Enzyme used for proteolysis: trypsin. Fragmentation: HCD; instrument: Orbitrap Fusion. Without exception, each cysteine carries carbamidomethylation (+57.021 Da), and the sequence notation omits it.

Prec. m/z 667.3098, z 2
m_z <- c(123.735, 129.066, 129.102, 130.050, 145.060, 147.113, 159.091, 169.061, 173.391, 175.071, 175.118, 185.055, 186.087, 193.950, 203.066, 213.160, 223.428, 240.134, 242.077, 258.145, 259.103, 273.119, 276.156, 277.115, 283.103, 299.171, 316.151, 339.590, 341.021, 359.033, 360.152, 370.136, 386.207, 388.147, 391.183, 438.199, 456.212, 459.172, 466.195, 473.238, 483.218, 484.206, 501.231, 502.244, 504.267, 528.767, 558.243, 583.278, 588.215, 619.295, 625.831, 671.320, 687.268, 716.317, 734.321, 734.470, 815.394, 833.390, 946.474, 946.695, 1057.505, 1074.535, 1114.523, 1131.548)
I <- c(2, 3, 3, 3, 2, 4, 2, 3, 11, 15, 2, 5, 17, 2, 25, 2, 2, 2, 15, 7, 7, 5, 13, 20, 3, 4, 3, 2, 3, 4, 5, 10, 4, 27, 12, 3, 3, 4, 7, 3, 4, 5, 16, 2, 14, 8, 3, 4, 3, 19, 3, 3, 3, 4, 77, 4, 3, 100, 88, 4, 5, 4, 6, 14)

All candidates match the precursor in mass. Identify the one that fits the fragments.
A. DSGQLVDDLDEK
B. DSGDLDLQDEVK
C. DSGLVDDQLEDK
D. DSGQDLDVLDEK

Final answer: A, DSGQLVDDLDEK. Matched b and y ions by option: 13 for A, 5 for B, 6 for C and 9 for D.

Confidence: 99%
Fragment ions: y(7) = 833.39; y(8) = 946.47; y(6) = 734.32; b(4) = 388.15; b(2) = 203.07; y(5) = 619.30; int(GQ) = 186.09; b(5) = 501.23; b(3)-H2O = 242.08; a(2) = 175.07; y(10) = 1131.55; y(4) = 504.27; y(2) = 276.16; y(3) = 391.18; b(4)-H2O = 370.14; y(9)-H2O++ = 528.77; y(2)-H2O = 258.15; y(10)-NH3 = 1114.52; y(9)-NH3 = 1057.51; int(SGQ) = 273.12; b(5)-NH3 = 484.21; a(4) = 360.15; b(2)-H2O = 185.06; int(GQL) = 299.17; y(1) = 147.11; int(DDLD) = 459.17; y(9) = 1074.54; b(5)-H2O = 483.22; b(6)-NH3 = 583.28; y(6)-H2O = 716.32; y(1)-H2O = 129.10; a(5) = 473.24; int(LV) = 213.16; int(SG) = 145.06